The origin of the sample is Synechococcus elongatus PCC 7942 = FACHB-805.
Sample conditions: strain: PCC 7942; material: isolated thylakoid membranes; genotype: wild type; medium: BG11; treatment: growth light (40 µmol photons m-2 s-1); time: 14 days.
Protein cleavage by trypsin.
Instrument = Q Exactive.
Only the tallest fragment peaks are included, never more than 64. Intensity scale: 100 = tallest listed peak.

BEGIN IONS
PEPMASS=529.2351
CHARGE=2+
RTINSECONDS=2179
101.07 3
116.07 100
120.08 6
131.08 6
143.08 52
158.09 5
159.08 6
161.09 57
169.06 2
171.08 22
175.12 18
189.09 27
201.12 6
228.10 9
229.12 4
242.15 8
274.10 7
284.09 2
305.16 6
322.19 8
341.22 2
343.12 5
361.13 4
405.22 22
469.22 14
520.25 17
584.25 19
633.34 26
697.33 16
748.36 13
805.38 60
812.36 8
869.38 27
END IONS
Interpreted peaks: 175.12 [y1], 322.19 [y2], 469.22 [y3], 584.25 [y4], 697.33 [y5], 812.36 [y6], 869.38 [y7], 189.09 [b2], 361.13 [b4], 158.09 [y1-NH3], 305.16 [y2-NH3], 405.22 [y3-CH4SO], 520.25 [y4-CH4SO], 633.34 [y5-CH4SO], 748.36 [y6-CH4SO], 805.38 [y7-CH4SO], 171.08 [b2-H2O], 228.10 [b3-H2O], 343.12 [b4-H2O], 161.09 [a2], 131.08 [internal TG-CO], 159.08 [internal TG], 201.12 [internal DL-CO], 229.12 [internal DL], 274.10 [internal TGD], 120.08 [F immonium]
Match: STGDLDM[Oxidation]FR
Confidence: 99%
Modified residues: oxidation on M7
Monoisotopic mass: 1056.4546 Da
Precursor error: +1.0 ppm
Bond coverage: 7 of 8
Source protein: Uncharacterized protein (Synpcc7942_0843, Q31PZ5)
Taxon: Synechococcus elongatus